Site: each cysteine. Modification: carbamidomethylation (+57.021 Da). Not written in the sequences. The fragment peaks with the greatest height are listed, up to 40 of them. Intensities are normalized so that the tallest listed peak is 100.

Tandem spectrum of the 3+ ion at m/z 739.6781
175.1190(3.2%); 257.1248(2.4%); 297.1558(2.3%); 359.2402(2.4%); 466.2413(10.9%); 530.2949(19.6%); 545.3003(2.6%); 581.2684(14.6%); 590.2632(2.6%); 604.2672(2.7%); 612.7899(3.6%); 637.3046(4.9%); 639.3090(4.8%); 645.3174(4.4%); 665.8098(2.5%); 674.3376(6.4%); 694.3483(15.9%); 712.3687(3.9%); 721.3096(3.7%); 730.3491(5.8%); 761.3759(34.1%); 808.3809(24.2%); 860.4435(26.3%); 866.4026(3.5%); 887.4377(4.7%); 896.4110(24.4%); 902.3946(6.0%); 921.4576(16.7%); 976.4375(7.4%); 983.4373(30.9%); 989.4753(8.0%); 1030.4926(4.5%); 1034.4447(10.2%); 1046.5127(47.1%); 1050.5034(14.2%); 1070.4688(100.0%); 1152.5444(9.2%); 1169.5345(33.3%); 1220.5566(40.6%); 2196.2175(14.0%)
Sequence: AATATTSASGTQVSSSDIDYQR [probable]
PTMs: none | Theoretical neutral mass: 2216.0193 Da | Explained intensity: 41% | Backbone bonds with an ion: 8 of 21 | Stretches of unproven order: A1-Q12, S16-D17, Y20-Q21
What each peak is: y1 (175.1190), y3 (466.2413), y4 (581.2684), y5 (694.3483), y7 (896.4110), y8 (983.4373), y9 (1070.4688), y10 (1169.5345), b4-H2O (297.1558), b12-H2O (1030.4926)

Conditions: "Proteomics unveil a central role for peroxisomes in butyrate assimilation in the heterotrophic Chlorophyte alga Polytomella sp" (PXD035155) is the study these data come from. The material is from Polytomella sp. SAG 198.80. The study asks which metabolic pathways let the non-photosynthetic green alga Polytomella sp. assimilate butyrate, a volatile fatty acid found in dark fermentation effluents. Cells were grown on acetate or butyrate at 1 gC/L, sampled in exponential phase and compared by label-free quantitative proteomics, with three biological replicates per carbon source. The sample: strain: SAG 198.80; material: cells; medium: HAP medium with acetate (1 gC/L); time: exponential growth phase. The protease here was trypsin. Source instrument: Q Exactive HF.